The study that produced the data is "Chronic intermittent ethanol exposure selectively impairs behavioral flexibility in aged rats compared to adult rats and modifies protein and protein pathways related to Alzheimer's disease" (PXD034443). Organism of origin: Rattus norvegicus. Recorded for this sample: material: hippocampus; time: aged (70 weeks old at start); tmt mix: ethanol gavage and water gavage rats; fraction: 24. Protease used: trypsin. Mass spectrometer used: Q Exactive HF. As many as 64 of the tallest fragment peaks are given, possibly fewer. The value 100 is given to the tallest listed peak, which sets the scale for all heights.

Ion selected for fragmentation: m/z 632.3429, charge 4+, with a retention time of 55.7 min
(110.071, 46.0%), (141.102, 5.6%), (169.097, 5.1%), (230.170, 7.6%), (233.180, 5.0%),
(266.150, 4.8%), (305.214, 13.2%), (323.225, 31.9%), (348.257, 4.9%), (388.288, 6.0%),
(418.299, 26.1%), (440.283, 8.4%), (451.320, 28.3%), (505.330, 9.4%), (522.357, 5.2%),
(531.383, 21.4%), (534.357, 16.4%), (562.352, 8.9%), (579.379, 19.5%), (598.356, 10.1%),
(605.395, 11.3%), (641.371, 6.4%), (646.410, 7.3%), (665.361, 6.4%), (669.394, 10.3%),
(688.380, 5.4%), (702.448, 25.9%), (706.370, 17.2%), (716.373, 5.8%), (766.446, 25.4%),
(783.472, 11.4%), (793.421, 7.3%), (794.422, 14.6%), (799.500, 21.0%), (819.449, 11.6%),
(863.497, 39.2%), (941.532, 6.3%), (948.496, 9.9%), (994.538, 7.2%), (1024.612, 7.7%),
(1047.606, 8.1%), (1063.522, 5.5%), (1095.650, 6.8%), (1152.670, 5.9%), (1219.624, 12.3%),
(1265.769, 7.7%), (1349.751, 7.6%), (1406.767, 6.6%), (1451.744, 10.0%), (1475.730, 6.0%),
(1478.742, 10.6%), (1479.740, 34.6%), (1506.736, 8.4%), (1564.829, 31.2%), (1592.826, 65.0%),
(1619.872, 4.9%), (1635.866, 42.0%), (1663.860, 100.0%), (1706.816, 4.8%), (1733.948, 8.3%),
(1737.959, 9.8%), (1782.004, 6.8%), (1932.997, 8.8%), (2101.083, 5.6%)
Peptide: [+304.2071]-SIGAAEDDRPYLAPPAM[+15.9949]K[+304.2071], probability 98%
Elemental formula: C99[13C]14H182N24[15N]4O34S
Calculated monoisotopic mass: 2525.3445 Da
Precursor error: -0.8 ppm
Matched intensity: 56%
Backbone bonds with an ion: 12 of 17
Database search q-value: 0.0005
From protein: SH3 and multiple ankyrin repeat domains protein 1 (Shank1, Q9WV48)
Protein's organism: Rattus norvegicus
Stretches of unproven order: S1-I2, A4-D7, P10-Y11
Peaks accounted for:
* 1663.86 = b13
* 1592.83 = b12
* 1635.87 = a13
* 863.50 = y5
* 1479.74 = b11
* 1564.83 = a12
* 451.32 = y1
* 702.45 = y4-CH4SO
* 766.45 = y4
* 799.50 = y5-CH4SO
* 534.36 = a3
* 305.21 = cleaved tag
* 1219.62 = b9
* 605.40 = y3-CH4SO
* 669.39 = y3
* 598.36 = y2
* 1451.74 = a11
* 948.50 = b7
* 505.33 = b2
* 562.35 = b3
* 1063.52 = b8
* 266.15 = int APP